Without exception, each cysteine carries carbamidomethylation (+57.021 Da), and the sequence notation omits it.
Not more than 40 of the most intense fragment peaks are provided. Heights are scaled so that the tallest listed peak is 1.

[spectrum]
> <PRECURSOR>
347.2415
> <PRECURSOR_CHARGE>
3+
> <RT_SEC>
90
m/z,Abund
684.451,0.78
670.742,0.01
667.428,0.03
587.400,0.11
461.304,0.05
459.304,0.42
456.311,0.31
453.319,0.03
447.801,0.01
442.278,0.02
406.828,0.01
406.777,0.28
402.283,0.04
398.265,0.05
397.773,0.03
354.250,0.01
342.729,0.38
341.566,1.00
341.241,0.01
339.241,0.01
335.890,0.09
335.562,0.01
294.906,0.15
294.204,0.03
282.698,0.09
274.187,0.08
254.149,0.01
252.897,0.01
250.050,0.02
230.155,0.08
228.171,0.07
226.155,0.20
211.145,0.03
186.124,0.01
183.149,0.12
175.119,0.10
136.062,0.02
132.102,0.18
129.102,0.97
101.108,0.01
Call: KVKPKGKVR, 99%
Explained intensity: 71%
Protein's organism: Homo sapiens
Order not fixed by the main ion series: none
Fragment ions: {"prec-NH3³⁺": 341.566, "y6": 684.451, "y4": 459.304, "y6²⁺": 342.729, "y8²⁺": 456.311, "y7²⁺": 406.777, "internal KP": 226.155, "y5": 587.400, "y1": 175.119, "b5-NH3²⁺": 282.698, "y2": 274.187, "y4²⁺": 230.155, "b2": 228.171, "y7-NH3²⁺": 398.265, "y3": 402.283, "b4": 453.319, "b2-NH3": 211.145, "y5²⁺": 294.204, "y6-NH3": 667.428, "y4-NH3": 442.278, "internal KPK": 354.250, "internal KG": 186.124, "y8-NH3²⁺": 447.801, "a1": 101.108, "b3-NH3": 339.241, "prec-H2O³⁺": 341.241}

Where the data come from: Species: Homo sapiens. Conditions of this sample: strain: HCC1143; material: cells; extract: HLA class I bound peptides (immunoprecipitation); method: Q Exactive. Fragment ions were generated by HCD.